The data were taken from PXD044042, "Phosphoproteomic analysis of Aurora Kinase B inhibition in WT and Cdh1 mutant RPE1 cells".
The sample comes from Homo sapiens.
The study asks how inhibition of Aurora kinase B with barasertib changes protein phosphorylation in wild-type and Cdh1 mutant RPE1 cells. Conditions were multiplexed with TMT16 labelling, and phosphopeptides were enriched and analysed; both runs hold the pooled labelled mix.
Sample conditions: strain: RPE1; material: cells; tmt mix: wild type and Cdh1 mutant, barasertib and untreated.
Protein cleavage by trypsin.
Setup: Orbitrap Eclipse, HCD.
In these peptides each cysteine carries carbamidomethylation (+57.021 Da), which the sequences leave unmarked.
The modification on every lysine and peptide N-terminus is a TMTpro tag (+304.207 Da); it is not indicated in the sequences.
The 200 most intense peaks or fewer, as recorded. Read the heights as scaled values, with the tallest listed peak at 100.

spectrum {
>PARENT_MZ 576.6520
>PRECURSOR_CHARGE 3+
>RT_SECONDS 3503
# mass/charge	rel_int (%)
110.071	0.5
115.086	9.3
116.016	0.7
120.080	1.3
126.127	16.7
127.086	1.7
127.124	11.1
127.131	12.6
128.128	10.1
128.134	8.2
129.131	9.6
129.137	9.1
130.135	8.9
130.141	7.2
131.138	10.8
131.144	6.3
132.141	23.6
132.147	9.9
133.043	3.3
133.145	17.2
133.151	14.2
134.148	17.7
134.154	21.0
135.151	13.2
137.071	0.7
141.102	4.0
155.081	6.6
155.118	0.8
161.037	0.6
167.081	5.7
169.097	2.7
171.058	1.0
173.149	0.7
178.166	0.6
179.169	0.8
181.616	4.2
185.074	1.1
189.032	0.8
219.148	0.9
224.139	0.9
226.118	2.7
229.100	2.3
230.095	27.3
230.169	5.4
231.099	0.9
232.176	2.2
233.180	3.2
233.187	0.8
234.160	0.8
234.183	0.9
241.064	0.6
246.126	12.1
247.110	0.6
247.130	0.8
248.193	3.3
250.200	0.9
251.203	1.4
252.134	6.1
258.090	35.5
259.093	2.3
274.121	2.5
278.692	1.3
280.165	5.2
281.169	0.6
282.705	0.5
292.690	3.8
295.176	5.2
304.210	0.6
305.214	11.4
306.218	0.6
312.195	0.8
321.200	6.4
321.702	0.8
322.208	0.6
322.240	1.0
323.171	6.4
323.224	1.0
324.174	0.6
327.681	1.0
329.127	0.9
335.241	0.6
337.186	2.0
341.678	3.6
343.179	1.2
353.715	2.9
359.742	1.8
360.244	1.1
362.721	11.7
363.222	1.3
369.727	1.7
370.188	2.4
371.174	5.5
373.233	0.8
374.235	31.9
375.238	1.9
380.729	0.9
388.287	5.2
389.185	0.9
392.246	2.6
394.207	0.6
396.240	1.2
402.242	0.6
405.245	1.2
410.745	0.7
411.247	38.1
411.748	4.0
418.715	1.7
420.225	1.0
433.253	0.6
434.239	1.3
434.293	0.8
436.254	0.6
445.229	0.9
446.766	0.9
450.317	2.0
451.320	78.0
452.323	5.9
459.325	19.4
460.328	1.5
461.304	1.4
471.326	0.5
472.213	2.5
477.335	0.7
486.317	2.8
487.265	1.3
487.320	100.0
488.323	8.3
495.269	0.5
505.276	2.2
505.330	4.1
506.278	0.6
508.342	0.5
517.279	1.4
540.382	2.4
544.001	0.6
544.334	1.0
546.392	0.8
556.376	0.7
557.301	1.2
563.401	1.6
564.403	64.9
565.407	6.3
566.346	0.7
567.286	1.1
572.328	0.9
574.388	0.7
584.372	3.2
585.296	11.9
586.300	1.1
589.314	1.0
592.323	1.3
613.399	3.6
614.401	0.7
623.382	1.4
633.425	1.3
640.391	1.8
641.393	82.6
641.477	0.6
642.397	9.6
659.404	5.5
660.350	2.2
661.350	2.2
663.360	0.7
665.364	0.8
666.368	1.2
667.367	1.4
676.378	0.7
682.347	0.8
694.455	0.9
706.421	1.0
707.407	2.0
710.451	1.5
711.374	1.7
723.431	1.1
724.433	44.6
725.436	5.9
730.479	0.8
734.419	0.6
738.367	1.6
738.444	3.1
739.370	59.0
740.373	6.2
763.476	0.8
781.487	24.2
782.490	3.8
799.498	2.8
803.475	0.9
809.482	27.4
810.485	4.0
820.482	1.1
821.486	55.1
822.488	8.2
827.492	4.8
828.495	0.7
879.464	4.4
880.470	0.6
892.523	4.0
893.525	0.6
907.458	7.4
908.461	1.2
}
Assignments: 451.320 is y1 +K; 564.403 is y2 +L; 282.705 is y2++; 724.433 is y3 +C; 362.721 is y3++; 821.486 is y4 +P; 411.247 is y4++; 892.523 is y5 +A; 446.766 is y5++; 572.328 is y8++ +PGP; 472.213 is b1 +S(ph); 585.296 is b2 +L; 682.347 is b3 +P; 739.370 is b4 +G; 907.458 is b6 +PA; 434.293 is y1-NH3; 546.392 is y2-H2O; 706.421 is y3-H2O; 707.407 is y3-NH3; 803.475 is y4-H2O; 487.320 is b2-H3PO4; 567.286 is b2-H2O; 584.372 is b3-H3PO4; 641.393 is b4-H3PO4; 738.444 is b5-H3PO4; 809.482 is b6-H3PO4; 557.301 is a2; 711.374 is a4; 879.464 is a6; 127.086 is int PG-CO; 141.102 is int PA-CO; 155.081 is int PG; 169.097 is int PA; 226.118 is int GPA; 230.095 is int PC-CO; 246.126 is int CL-CO; 252.134 is int PGP; 258.090 is int PC; 274.121 is int CL; 323.171 is int PGPA; 329.127 is int APC; 371.174 is int PCL; 420.225 is int PGPAP; 133.043 is Imm-C(cam); 305.214 is tag ion; 126.127 is tag reporter; 127.124 is tag reporter; 127.131 is tag reporter; 128.128 is tag reporter; 128.134 is tag reporter; 129.131 is tag reporter; 129.137 is tag reporter; 130.135 is tag reporter; 130.141 is tag reporter; 131.138 is tag reporter; 131.144 is tag reporter; 132.141 is tag reporter; 132.147 is tag reporter; 133.145 is tag reporter; 133.151 is tag reporter; 134.148 is tag reporter; 134.154 is tag reporter; 135.151 is tag reporter; 231.099 is int PC-CO isotope; 247.130 is int CL-CO isotope; 259.093 is int PC isotope; 306.218 is tag ion isotope; 324.174 is int PGPA isotope; 363.222 is y3++ isotope; 411.748 is y4++ isotope; 452.323 is y1 isotope; 488.323 is b2-H3PO4 isotope; 565.407 is y2 isotope; 586.300 is b2 isotope; 642.397 is b4-H3PO4 isotope; 725.436 is y3 isotope; 740.373 is b4 isotope; 810.485 is b6-H3PO4 isotope; 822.488 is y4 isotope; 880.470 is a6 isotope; 893.525 is y5 isotope; 908.461 is b6 isotope
Best match: S(ph)LPGPAPCLK (secure)
PTMs: phosphorylation on S1; Monoisotopic mass: 1726.9338 Da; Bond coverage: 9 of 9; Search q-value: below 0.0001; Protein: AMP deaminase 2 (AMPD2, Q01433); Protein positions: 46-55; Measured neutral mass: 1726.934 Da; Residues the ladder does not order: none